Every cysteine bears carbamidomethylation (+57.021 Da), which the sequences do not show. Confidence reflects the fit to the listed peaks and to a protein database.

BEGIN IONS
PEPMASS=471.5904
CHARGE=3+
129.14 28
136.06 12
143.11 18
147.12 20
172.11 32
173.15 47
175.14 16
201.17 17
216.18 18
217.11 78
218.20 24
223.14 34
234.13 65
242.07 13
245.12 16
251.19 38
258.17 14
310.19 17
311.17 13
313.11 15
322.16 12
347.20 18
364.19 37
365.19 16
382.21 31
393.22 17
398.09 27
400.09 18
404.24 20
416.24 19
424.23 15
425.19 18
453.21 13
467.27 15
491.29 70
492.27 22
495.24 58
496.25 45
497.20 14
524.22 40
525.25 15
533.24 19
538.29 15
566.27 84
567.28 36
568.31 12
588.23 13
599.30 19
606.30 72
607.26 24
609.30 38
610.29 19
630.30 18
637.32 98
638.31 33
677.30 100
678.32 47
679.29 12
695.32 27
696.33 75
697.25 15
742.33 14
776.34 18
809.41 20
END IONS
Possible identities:
#1 HIMIAAVADSGLSK (99%)
Modified residues: none | Molecular formula: C61H105N17O19S | Calculated monoisotopic mass: 1411.7493 Da | Mass error: +0.0 ppm | Explained intensity: 49% | Bonds covered: 12 of 13 | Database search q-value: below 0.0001 | Protein: Putative sensor protein (Tery_4298, Q10WT1) | Organism: Trichodesmium erythraeum | Precursor neutral mass: 1411.749 Da | Stretches of unproven order: H1-I2
Peak identities: {"y1+": 147.12, "a2+": 223.14, "y2+": 234.13, "b2+": 251.19, "y3+": 347.20, "b3-H2O+": 364.19, "b3+": 382.21, "y4+": 404.24, "y9++": 424.23, "a4+": 467.27, "y5+": 491.29, "y5+ isotope": 492.27, "b4+": 495.24, "a5+": 538.29, "b5+": 566.27, "b5+ isotope": 567.28, "y6+": 606.30, "y6+ isotope": 607.26, "b6+": 637.32, "y7+": 677.30, "y7+ isotope": 678.32, "y8+": 776.34}

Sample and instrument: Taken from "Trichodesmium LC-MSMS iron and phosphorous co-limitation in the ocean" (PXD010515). Species of origin: Trichodesmium erythraeum IMS101. Experimental condition: strain: IMS101. Enzyme: trypsin. Measured on Orbitrap Fusion. Fragment m/z values are accurate only to about 0.5.